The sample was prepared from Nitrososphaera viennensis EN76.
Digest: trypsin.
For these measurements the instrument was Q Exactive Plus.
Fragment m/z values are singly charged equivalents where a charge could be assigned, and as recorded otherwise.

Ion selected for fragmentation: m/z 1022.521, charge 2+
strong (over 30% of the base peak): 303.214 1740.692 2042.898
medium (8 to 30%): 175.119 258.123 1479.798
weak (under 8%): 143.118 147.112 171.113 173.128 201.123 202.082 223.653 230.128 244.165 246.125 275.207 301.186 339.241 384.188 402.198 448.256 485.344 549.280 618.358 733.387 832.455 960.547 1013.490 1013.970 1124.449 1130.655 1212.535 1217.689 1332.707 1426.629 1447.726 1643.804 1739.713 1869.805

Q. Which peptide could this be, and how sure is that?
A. SLNSYFDSGLKVDGIFGPK (0.99)

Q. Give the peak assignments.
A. 147.11 [y1+], 173.13 [a2+], 201.12 [b2+], 244.17 [y2+], 301.19 [y3+], 384.19 [b4-H2O+], 402.20 [b4+], 448.26 [y4+], 618.36 [y6+], 733.39 [y7+], 832.46 [y8+], 960.55 [y9+], 1130.66 [y11+], 1217.69 [y12+], 1332.71 [y13+]

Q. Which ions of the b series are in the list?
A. b2 and b4.